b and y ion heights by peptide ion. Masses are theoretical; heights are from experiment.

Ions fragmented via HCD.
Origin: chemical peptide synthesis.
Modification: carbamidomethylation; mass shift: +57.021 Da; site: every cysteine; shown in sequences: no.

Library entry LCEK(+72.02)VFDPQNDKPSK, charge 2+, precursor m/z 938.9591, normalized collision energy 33
147.113 8 y1
234.145 6 y2
331.198 23 y3
457.241 4 y8 2+
459.293 13 y4
688.362 8 y6
913.474 100 y8
1028.501 15 y9
1175.569 30 y10
1274.638 17 y11
1474.754 6 y12
1603.796 4 y13

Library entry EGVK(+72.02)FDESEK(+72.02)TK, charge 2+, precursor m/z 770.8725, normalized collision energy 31
147.113 15 y1
187.071 29 b2
248.160 39 y2
286.140 16 b3
448.277 18 y3
486.256 12 b4
528.248 5 y8 2+
547.238 1 b9 2+
577.319 11 y4
628.306 18 y9 2+
664.351 31 y5
677.840 4 y10 2+
793.394 18 y6
908.421 81 y7
964.426 1 b8
1055.489 100 y8
1093.468 1 b9
1255.605 25 y9

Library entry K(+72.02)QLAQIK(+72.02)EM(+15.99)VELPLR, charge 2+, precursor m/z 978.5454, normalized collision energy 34
175.119 25 y1
288.203 3 y2
329.182 100 b2
385.256 61 y3
442.266 65 b3
498.340 34 y4
513.303 23 b4
627.382 21 y5
641.362 9 b5
726.451 15 y6
754.446 6 b6
873.486 11 y7
1002.529 22 y8
1083.604 1 b8
1202.645 41 y9
1315.729 27 y10
1443.788 23 y11
1514.825 27 y12
1627.909 16 y13

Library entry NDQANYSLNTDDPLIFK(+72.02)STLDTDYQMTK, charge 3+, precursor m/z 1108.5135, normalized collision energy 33
147.113 37 y1
230.077 10 b2
248.160 36 y2
358.136 49 b3
379.201 38 y3
429.173 38 b4
507.260 32 y4
543.216 16 b5
670.323 54 y5
706.279 41 b6
785.350 29 y6
793.311 11 b7
886.398 45 y7
906.395 18 b8
1001.424 73 y8
1114.509 51 y9
1215.556 42 y10
1302.588 100 y11
1351.540 22 b12
1502.704 27 y12
1561.677 11 b14
1649.773 37 y13

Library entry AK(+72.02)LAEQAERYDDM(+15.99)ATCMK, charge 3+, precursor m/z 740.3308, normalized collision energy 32
147.113 26 y1
272.160 100 b2
278.153 11 y2
357.195 18 b6 2+
385.245 21 b3
456.282 5 b4
457.235 1 b8 2+
575.714 2 y9 2+
585.324 4 b5
653.765 1 y10 2+
674.331 11 b11 2+
805.362 1 b13 2+
971.419 51 b16 2+
1036.940 6 b17 2+
1347.654 3 b11

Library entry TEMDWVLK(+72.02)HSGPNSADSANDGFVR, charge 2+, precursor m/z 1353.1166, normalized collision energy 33
175.119 29 y1
231.098 13 b2
362.138 6 b3
477.165 22 b4
478.277 100 y4
663.244 19 b5
762.313 23 b6
778.384 7 y7
815.864 12 y16 2+
865.416 57 y8
875.397 11 b7
972.464 4 y18 2+
980.443 7 y9
1051.480 9 y10
1075.513 7 b8
1138.512 6 y11
1212.572 11 b9
1299.604 7 b10
1349.608 18 y13
1406.630 31 y14
1493.661 46 y15
1630.720 34 y16
1830.837 6 y17
1943.921 9 y18

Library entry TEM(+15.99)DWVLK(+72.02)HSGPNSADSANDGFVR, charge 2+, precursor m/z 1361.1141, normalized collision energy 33
175.119 20 y1
231.098 6 b2
274.187 3 y2
378.133 3 b3
421.256 3 y3
478.277 100 y4
493.160 19 b4
593.304 8 y5
679.239 12 b5
703.818 2 y14 2+
707.347 6 y6
778.308 11 b6
778.384 6 y7
815.864 17 y16 2+
865.416 63 y8
891.392 6 b7
915.922 8 y17 2+
972.464 13 y18 2+
980.443 10 y9
1021.998 8 y19 2+
1051.480 7 y10
1091.508 4 b8
1115.038 15 y20 2+
1138.512 9 y11
1172.551 2 y21 2+
1228.567 7 b9
1315.599 3 b10
1349.608 18 y13
1372.620 2 b11
1406.630 40 y14
1493.661 56 y15
1630.720 46 y16
1830.837 15 y17
1943.921 9 y18

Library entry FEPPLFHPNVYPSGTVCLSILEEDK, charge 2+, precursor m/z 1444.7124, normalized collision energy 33
147.113 15 y1
262.140 31 y2
277.118 21 b2
374.171 10 b3
391.182 25 y3
471.224 7 b4
520.225 44 y4
584.308 6 b5
633.309 69 y5
731.376 37 b6
746.393 31 y6
833.425 52 y7
842.412 8 b15 2+
868.435 85 b7
946.509 20 y8
971.961 7 b17 2+
1010.998 5 y18 2+
1079.528 19 y19 2+
1079.531 19 b9
1106.540 30 y9
1178.599 25 b10
1205.608 10 y10
1249.625 11 b22 2+
1258.130 5 y22 2+
1306.656 100 y11
1306.657 100 y23 2+
1341.663 47 b11
1363.677 10 y12
1371.660 5 b24 2+
1450.709 8 y13
1547.762 71 y14
1710.825 20 y15
1782.885 12 b16

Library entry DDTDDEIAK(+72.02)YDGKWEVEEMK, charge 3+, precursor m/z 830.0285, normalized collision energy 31
147.113 100 y1
231.061 64 b2
278.153 39 y2
318.157 14 y5 2+
332.109 27 b3
407.196 11 y3
447.136 5 b4
536.238 13 y4
562.163 5 b5
635.307 12 y5
691.205 6 b6
707.321 10 y11 2+
804.289 1 b7
807.379 24 y12 2+
842.898 62 y13 2+
875.326 1 b8
899.440 17 y14 2+
950.429 27 y7
963.961 9 y15 2+
976.923 3 b16 2+
1021.475 30 y16 2+
1075.443 3 b9
1129.512 6 y18 2+
1135.545 25 y9
1171.486 2 b19 2+
1250.572 36 y10
1413.635 22 y11
1684.789 5 y13

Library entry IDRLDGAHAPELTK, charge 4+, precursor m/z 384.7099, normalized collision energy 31
147.113 38 y1
229.118 8 b2
248.160 12 y2
249.655 1 b4 2+
293.487 4 b8 3+
294.174 17 y5 2+
307.169 7 b5 2+
329.692 1 y6 2+
361.245 22 y3
384.540 3 y11 3+
398.222 16 y7 2+
433.740 3 y8 2+
436.574 20 y12 3+
439.728 11 b8 2+
462.251 21 y9 2+
474.916 100 y13 3+
475.246 80 b9 2+
490.287 13 y4
498.303 1 b4
519.764 3 y10 2+
523.773 1 b10 2+
576.306 2 y11 2+
587.340 51 y5
588.294 21 b11 2+
644.836 1 b12 2+
658.377 31 y6
670.352 1 b6
741.389 12 b7
795.436 1 y7
878.448 1 b8
949.485 1 b9

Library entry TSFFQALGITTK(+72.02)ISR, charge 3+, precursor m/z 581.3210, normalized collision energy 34
175.119 32 y1
189.087 12 b2
262.151 27 y2
336.155 5 b3
375.235 33 y3
389.227 6 y6 2+
483.224 5 b4
575.351 45 y4
676.399 49 y5
682.320 15 b6
777.438 100 y13 2+
777.446 100 y6
890.531 11 y7
947.552 58 y8
1060.636 7 y9
1131.673 5 y10

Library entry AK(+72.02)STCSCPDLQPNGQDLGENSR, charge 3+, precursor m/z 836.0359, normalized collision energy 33
175.119 29 y1
562.258 12 y5
675.342 15 y6
790.369 20 y7
975.449 14 y9
1089.492 22 y10
1186.545 100 y11

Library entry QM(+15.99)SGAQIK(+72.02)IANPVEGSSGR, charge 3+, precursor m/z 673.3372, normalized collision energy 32
160.090 2 y3 2+
175.119 50 y1
232.140 1 y2
276.101 2 b2
319.172 4 y3
363.133 4 b3
394.698 14 y8 2+
406.204 10 y4
420.155 1 b4
451.720 4 y9 2+
463.226 15 y5
466.729 17 b8 2+
491.192 11 b5
523.271 5 b9 2+
592.269 37 y6
615.811 3 b11 2+
619.250 18 b6
664.337 13 b12 2+
691.337 18 y7
732.334 24 b7
788.390 100 y8
902.433 25 y9
932.451 23 b8
973.470 51 y10
1086.554 10 y11
1230.615 2 b11
1286.670 5 y12

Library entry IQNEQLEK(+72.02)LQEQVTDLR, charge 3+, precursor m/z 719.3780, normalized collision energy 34
175.119 46 y1
242.150 66 b2
288.203 100 y2
356.193 7 b3
403.230 14 y3
485.235 13 b4
504.278 27 y4
528.272 6 b8 2+
603.346 29 y5
613.294 15 b5
726.378 13 b6
731.405 35 y6
855.421 16 b7
860.447 54 y7
988.506 64 y8
1055.537 12 b8
1101.590 25 y9
1301.706 7 y10